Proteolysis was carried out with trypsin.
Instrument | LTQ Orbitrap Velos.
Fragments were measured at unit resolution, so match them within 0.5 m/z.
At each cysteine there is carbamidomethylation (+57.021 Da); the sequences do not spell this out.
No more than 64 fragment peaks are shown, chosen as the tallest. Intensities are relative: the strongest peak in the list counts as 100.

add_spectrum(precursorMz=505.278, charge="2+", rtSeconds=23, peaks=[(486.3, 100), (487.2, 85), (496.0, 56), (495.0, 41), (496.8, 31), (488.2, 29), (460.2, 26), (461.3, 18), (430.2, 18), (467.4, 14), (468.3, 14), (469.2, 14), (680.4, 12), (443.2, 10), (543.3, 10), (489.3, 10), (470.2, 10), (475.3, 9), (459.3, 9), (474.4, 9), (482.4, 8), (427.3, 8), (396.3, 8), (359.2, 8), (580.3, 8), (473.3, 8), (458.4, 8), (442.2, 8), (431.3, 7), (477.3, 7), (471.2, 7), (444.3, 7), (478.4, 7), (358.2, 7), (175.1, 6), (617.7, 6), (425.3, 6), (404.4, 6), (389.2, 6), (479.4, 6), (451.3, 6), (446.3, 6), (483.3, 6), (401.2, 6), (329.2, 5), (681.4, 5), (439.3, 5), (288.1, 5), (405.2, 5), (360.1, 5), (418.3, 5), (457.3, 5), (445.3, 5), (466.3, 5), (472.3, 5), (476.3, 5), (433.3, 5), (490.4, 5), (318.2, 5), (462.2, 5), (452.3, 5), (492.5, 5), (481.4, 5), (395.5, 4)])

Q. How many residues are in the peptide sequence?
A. The peptide is 9 residues long.

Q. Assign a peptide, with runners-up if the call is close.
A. SNQHIAALR - very high

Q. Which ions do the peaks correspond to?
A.
496.0 → parent-H2O++
430.2 → y4+
680.4 → y6+
543.3 → y5+
359.2 → y3+
580.3 → b5+
431.3 → y4+ 13C
175.1 → y1+
681.4 → y6+ 13C
288.1 → y2+